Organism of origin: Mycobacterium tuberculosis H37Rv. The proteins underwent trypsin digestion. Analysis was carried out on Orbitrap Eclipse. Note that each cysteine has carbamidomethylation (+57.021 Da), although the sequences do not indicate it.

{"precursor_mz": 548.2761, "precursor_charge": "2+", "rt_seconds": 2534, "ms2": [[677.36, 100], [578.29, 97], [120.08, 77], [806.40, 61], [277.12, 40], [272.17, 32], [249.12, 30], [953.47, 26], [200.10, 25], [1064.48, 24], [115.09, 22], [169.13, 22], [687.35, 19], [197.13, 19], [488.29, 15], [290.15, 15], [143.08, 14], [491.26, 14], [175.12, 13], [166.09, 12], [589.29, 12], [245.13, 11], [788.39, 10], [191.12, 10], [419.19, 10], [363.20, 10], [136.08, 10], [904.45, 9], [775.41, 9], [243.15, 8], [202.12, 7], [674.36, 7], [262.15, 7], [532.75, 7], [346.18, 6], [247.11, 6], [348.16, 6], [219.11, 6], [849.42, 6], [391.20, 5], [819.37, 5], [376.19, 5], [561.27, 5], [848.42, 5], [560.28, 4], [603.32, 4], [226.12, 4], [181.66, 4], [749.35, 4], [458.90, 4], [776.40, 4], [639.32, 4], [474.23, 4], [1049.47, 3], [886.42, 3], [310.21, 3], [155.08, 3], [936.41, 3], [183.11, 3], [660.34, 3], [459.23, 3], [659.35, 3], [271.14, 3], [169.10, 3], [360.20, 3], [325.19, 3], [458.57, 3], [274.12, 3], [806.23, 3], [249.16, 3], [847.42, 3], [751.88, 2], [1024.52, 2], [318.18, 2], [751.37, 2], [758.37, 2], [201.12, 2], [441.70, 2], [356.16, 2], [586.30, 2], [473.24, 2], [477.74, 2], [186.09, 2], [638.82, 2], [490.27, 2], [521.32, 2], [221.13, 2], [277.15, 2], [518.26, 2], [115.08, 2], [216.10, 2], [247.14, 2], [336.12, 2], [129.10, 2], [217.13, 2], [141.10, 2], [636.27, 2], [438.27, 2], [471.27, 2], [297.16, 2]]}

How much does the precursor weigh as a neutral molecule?
1094.538 Da, i.e. (m/z − 1.00728) × 2.

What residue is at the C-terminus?
Arginine, R.

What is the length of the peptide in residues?
Residues: 10.

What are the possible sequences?
AAFEVSQTSR [very high]

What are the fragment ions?
a2+: 115.09
Imm-F: 120.08
b2+: 143.08
y1+: 175.12
internal AF-CO: 191.12
internal SQ: 216.10
internal AF: 219.11
y2-NH3+: 245.13
internal FE-CO: 249.12
y2+: 262.15
internal FE: 277.12
b3+: 290.15
y3-NH3+: 346.18
internal AFE: 348.16
y3+: 363.20
internal FEV: 376.19
a4+: 391.20
b4+: 419.19
y4-H2O+: 473.24
y4-NH3+: 474.23
y4+: 491.26
b5+: 518.26
y5-H2O+: 560.28
y5-NH3+: 561.27
y5+: 578.29
y6-H2O+: 659.35
y6+: 677.36
y7-H2O+: 788.39
y7+: 806.40
y8+: 953.47
Another precursor seems to contribute: AAGAPVICETADQGRK, 3+, precursor 548.61. Ions: b3+ 200.10, b4+ 271.14, y4+ 488.29, y5+ 603.32, y6+ 674.36, y7+ 775.41, y8+ 904.45, y9+ 1064.48